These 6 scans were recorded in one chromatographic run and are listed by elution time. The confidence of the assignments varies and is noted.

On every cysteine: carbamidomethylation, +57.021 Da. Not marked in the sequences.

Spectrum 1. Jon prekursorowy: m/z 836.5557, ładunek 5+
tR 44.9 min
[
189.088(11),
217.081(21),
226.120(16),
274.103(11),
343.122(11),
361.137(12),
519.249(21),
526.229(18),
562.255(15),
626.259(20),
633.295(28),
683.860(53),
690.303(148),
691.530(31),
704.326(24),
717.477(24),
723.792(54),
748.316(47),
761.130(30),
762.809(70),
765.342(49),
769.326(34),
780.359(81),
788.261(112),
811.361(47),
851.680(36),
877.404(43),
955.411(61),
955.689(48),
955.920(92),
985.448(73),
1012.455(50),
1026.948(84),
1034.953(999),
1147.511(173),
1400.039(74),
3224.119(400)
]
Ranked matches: {"SEGSPENNAQETHETGSEPQPGEDTARDQDHVDNASADR picked at isotope +1": "unlikely", "SEGSPEN[+0.9840]NAQETHETGSEPQPGEDTARDQDHVDNASADR": "unlikely", "SEGSPENN[+0.9840]AQETHETGSEPQPGEDTARDQDHVDNASADR": "unlikely"}
The 1 Da shift has two readings: isotope or deamidation.
Interpreted peaks for the leading candidate: [(189.088, "a2"), (217.081, "b2"), (226.120, "PQ internal"), (274.103, "b3"), (343.122, "b4-18"), (361.137, "b4"), (519.249, "y5"), (526.229, "PENNA internal"), (633.295, "y6"), (690.303, "y19(3+)"), (748.316, "y7"), (765.342, "y21(3+)"), (1012.455, "y28(3+)"), (1034.953, "y19(2+)"), (1147.511, "y21(2+)")]

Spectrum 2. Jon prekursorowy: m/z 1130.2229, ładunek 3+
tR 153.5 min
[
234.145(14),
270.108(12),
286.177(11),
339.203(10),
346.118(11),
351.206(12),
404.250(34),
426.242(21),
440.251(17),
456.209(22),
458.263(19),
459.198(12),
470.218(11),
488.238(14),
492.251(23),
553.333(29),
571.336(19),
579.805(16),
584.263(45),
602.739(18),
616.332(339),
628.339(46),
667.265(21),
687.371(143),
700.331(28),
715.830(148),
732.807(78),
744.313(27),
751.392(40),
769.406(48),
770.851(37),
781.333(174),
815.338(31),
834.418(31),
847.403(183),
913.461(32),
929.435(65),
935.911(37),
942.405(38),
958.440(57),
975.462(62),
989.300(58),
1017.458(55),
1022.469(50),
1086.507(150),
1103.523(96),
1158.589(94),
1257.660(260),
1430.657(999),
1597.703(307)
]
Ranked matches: {"ALTATLSEEKNVLEIGCQPTEQQCAPDGLSK picked at isotope +1": "probable"}
Formula: C141H235N39O53S2
Backbone bonds with an ion: 13 of 30
Interpreted peaks: [(234.145, "y2"), (270.108, "PDG internal"), (286.177, "b3"), (339.203, "b4-18"), (346.118, "GCQ internal"), (404.250, "y4"), (440.251, "b5-18"), (456.209, "QPTE internal"), (458.263, "b5"), (488.238, "y9(2+)"), (553.333, "b6-18"), (571.336, "b6"), (579.805, "b11(2+)"), (616.332, "y6"), (687.371, "y7"), (715.830, "y13(2+)"), (769.406, "b8-18"), (770.851, "y14-18(2+)"), (847.403, "y8"), (935.911, "y17-18(2+)"), (958.440, "y9-17"), (975.462, "y9"), (1086.507, "y10-17"), (1103.523, "y10"), (1158.589, "b11"), (1257.660, "b12"), (1430.657, "y13")]

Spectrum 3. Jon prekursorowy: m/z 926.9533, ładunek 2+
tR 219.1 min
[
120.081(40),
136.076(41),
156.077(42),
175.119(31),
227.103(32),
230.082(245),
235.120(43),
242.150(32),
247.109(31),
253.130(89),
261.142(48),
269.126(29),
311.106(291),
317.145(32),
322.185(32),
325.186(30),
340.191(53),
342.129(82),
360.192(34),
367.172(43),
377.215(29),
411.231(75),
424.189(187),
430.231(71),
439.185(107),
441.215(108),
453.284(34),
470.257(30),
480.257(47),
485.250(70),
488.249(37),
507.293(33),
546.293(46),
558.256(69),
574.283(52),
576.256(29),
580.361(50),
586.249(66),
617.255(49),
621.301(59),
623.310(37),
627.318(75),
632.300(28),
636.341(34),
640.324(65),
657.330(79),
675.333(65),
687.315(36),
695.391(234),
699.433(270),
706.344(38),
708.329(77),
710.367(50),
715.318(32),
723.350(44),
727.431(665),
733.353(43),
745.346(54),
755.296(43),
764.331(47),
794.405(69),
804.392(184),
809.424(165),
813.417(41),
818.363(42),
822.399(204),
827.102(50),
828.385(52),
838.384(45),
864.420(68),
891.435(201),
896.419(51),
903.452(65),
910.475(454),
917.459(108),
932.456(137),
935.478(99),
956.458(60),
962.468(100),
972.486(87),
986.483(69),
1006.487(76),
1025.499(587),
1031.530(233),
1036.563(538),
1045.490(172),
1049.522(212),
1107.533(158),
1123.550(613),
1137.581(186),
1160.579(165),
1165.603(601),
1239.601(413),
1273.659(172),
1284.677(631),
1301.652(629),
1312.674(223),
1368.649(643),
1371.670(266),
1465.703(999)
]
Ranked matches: {"YM[+15.9949]LQPLEAYTFINPH": "probable"}
Formula: C87H125N19O24S
Precursor error: +3.0 ppm
Backbone bonds with an ion: 10 of 14
Peptide ends: one end was not made by the enzyme
Interpreted peaks: [(120.081, "Imm-F"), (136.076, "Imm-Y"), (156.077, "y1"), (235.120, "y2-18"), (247.109, "b2-64"), (253.130, "y2"), (311.106, "b2"), (360.192, "b3-64"), (367.172, "y3"), (424.189, "b3"), (480.257, "y4"), (488.249, "b4-64"), (627.318, "y5"), (706.344, "y12-18(2+)"), (710.367, "y6-18"), (891.435, "b7"), (962.468, "b8"), (1107.533, "b9-18"), (1301.652, "y11")]

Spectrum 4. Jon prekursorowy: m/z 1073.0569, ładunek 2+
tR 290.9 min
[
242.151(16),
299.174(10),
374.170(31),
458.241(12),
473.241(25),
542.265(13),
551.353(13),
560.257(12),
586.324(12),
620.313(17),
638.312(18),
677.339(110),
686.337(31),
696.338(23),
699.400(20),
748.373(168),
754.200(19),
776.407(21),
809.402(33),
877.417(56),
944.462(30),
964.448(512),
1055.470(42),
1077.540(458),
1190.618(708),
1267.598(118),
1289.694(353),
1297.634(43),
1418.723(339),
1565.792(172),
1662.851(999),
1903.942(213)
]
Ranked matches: {"LQGPSPFEVLLSEAGGQRPY": "confident"}
Formula: C97H149N25O30
Precursor error: +4.2 ppm
Backbone bonds with an ion: 13 of 19
Peptide ends: one end was not made by the enzyme
Interpreted peaks: [(242.151, "b2"), (299.174, "b3"), (374.170, "PFE internal"), (473.241, "PFEV internal"), (586.324, "PFEVL internal"), (620.313, "y5"), (677.339, "y6"), (748.373, "y7"), (877.417, "y8"), (964.448, "y9"), (1077.540, "y10"), (1190.618, "y11"), (1289.694, "y12"), (1418.723, "y13"), (1565.792, "y14"), (1662.851, "y15"), (1903.942, "y18")]

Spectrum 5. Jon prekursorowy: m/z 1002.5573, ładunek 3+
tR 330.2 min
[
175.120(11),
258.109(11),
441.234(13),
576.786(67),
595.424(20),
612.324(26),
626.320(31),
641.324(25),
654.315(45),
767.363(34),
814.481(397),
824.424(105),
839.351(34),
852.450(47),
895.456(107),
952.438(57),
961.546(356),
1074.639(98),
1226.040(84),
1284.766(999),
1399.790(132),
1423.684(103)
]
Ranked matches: {"LSTSHQAVAQEVALGLDPLLFPSLQLTR picked at isotope +1": "probable"}
Formula: C135H222N36O41
Backbone bonds with an ion: 11 of 27
Interpreted peaks: [(175.120, "y1"), (258.109, "QE internal"), (576.786, "b11(2+)"), (626.320, "b12(2+)"), (654.315, "b6"), (814.481, "y7"), (824.424, "b8"), (895.456, "b9"), (961.546, "y8"), (1074.639, "y9"), (1284.766, "y11"), (1399.790, "y12")]

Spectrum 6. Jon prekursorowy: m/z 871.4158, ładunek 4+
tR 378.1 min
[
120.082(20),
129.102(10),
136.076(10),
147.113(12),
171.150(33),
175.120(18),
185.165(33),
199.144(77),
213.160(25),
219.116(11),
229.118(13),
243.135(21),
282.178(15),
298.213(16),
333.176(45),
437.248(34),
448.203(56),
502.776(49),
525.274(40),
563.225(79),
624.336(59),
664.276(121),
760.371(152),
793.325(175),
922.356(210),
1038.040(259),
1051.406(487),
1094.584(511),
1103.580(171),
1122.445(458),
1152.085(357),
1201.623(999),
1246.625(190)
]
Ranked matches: {"VVVPALLHAAAQMLEQAAEDSSQAEEETDDGEK picked at isotope +1": "probable"}
Formula: C145H233N39O58S
Backbone bonds with an ion: 11 of 32
Interpreted peaks: [(129.102, "y1-18"), (147.113, "y1"), (171.150, "a2"), (199.144, "b2"), (298.213, "b3"), (333.176, "y3"), (448.203, "y4"), (563.225, "y5"), (664.276, "y6"), (793.325, "y7"), (922.356, "y8"), (1051.406, "y9"), (1122.445, "y10")]

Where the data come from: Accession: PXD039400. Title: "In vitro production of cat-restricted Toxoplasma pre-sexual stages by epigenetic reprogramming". The study covers Homo sapiens and Toxoplasma gondii RH. Sample details: strain: RH AP2XII-1 mAID / AP2XI-2 mAID; material: infected human foreskin fibroblast cells; genotype: AP2XII-1 and AP2XI-2 conditional double knockdown (auxin-inducible degron); treatment: indole-3-acetic acid (AP2 depletion); time: 48 h; medium: DMEM with 10% fetal bovine serum. The protein sample was treated with trypsin for digestion. The instrument was Q Exactive HF.